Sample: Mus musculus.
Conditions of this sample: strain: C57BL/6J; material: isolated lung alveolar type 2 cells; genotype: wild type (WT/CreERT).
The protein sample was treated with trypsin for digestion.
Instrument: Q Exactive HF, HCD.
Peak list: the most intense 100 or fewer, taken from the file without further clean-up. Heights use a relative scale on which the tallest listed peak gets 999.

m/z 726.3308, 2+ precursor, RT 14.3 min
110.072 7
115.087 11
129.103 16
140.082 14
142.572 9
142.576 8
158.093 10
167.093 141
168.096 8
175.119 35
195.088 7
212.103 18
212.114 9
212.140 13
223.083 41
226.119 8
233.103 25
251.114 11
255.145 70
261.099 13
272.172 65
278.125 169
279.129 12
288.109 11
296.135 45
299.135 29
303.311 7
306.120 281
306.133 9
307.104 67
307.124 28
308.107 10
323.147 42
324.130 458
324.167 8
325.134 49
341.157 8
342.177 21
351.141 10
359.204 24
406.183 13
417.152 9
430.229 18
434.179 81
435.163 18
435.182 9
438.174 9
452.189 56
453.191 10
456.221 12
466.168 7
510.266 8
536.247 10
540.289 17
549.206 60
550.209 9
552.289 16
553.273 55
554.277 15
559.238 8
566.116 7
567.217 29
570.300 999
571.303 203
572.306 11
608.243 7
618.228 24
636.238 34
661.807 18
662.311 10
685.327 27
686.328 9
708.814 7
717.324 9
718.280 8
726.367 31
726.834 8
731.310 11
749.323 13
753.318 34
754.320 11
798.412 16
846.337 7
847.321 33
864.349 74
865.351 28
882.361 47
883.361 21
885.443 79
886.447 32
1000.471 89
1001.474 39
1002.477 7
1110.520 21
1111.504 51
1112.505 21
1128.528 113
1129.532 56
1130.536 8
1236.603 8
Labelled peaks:
* 175.119 = y1 +R
* 272.172 = y2 +P
* 359.204 = y3 +S
* 570.300 = y5 +PN
* 685.327 = y6 +D
* 798.412 = y7 +L
* 885.443 = y8 +S
* 1000.471 = y9 +D
* 1128.528 = y10 +Q
* 661.807 = y11^2 +H(+57.02)
* 324.130 = b2 +EH(+57.02)
* 452.189 = b3 +Q
* 567.217 = b4 +D
* 882.361 = b7 +SLD
* 158.093 = y1-NH3
* 255.145 = y2-NH3
* 342.177 = y3-NH3
* 456.221 = y4-NH3
* 552.289 = y5-H2O
* 553.273 = y5-NH3
* 1110.520 = y10-H2O
* 1111.504 = y10-NH3
* 306.120 = b2-H2O
* 434.179 = b3-H2O
* 435.163 = b3-NH3
* 549.206 = b4-H2O
* 636.238 = b5-H2O
* 749.323 = b6-H2O
* 864.349 = b7-H2O
* 296.135 = a2
* 717.324 = precursor-H2O^2
* 212.103 = internal-PN
* 299.135 = internal-PNS
* 323.147 = internal-H(+57.02)Q
* 438.174 = internal-H(+57.02)QD
* 110.072 = imm(H)
* 307.124 = b2-H2O+i
* 325.134 = b2+i
* 435.182 = b3-H2O+i
* 453.191 = b3+i
* 550.209 = b4-H2O+i
* 554.277 = y5-NH3+i
* 571.303 = y5+i
* 572.306 = y5+2i
* 662.311 = y11^2+i
* 686.328 = y6+i
* 865.351 = b7-H2O+i
* 883.361 = b7+i
* 886.447 = y8+i
* 1001.474 = y9+i
* 1002.477 = y9+2i
* 1112.505 = y10-NH3+i
* 1129.532 = y10+i
* 1130.536 = y10+2i
Candidate: EH(+57.02)QDSLDPNSPR - 55%; (+57.02)-EHQDSLDPNSPR - 15%
Too few site-determining ions to place the modification firmly.